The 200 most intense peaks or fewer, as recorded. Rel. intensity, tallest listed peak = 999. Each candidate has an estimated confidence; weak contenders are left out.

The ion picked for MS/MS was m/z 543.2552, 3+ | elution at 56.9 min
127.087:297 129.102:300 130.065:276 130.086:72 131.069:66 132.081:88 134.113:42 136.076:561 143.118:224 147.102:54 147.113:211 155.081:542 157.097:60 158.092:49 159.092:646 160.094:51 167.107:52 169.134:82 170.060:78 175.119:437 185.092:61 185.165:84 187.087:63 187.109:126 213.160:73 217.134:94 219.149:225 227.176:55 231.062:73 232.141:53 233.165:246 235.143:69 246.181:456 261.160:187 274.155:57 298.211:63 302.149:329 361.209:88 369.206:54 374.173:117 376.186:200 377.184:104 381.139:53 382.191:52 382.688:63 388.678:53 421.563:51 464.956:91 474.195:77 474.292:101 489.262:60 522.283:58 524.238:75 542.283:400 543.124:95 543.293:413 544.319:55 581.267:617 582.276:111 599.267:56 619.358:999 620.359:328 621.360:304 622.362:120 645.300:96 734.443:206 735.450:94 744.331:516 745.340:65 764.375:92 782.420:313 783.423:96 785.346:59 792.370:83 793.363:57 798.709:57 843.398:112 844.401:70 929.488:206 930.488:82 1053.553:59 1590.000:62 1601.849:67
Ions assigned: 159.092 is immonium W, 581.267 is y5, 136.076 is immonium Y, 744.331 is y6, 175.119 is y1, 843.398 is y7, 582.276 is y5 13C, 231.062 is b2, 844.401 is y7 13C, 745.340 is y6 13C, 785.346 is b7, 599.267 is b6, 381.139 is b4-18, 160.094 is immonium W 13C, 158.092 is y1-17
Top candidate: DDAPSLWVYGFSDR [99%]
Modified residues: none
Elemental formula: C74H102N18O24
Mass error: +7.6 ppm
Neutral mass: 1626.744 Da
Termini: one end was not made by the enzyme
Order not fixed by the main ion series: A3-L6, G10-D13

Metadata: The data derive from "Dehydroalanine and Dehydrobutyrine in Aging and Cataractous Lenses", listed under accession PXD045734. The sample under study is from Homo sapiens. Recorded for this sample: material: lens fiber cells; extract: urea-insoluble fraction; lens region: inner nucleus. The proteins had been digested by trypsin. MS instrument: Q Exactive | fragmentation: HCD.